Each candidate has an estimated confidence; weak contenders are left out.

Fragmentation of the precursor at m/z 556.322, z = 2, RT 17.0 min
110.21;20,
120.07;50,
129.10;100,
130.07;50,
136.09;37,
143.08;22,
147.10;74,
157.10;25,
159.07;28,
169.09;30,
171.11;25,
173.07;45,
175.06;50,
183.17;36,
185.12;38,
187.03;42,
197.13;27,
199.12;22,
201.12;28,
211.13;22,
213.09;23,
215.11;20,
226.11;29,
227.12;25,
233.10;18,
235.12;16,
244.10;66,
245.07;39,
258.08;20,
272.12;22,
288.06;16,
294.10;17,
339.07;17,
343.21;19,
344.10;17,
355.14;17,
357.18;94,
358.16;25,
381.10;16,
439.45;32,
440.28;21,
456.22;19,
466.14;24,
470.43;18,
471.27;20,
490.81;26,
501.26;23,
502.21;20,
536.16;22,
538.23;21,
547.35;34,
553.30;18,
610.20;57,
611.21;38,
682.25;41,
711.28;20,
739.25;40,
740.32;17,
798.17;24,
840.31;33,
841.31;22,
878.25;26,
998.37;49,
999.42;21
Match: LGTTEGPVPIK (0.95)
Modified residues: none; Molecular formula: C50H86N12O16; Calculated monoisotopic mass: 1110.6285 Da; Matched intensity: 36%; Bond coverage: 9 of 10; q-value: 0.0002; Neutral mass: 1110.629 Da; Order taken from the database: P9-I10
Assignments:
a2 143.08
y1 147.10
b2 171.11
a3 244.10
b3 272.12
y3-H2O 339.07
b4-H2O 355.14
y3 357.18
y3 13C 358.16
y4 456.22
y9²⁺ 471.27
y5-NH3 536.16
parent-H2O²⁺ 547.35
y5 553.30
y6 610.20
y7 739.25
y7 13C 740.32
y8 840.31
y8 13C 841.31
y10 998.37
y10 13C 999.42

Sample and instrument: Species listed for the study: Drosophila melanogaster and Homo sapiens. Nuclear extracts, anti-FLAG agarose immunoprecipitation, S-Trap digestion with trypsin; nanoLC-MS/MS on C18 PepMap column, Orbitrap Fusion, positive mode top-speed DDA with ion-trap CID MS/MS, label free. Recorded for this sample: strain: S2. Proteolysis: trypsin. MS/MS acquired on Orbitrap Fusion. Expect fragment mass errors of up to 0.5 m/z.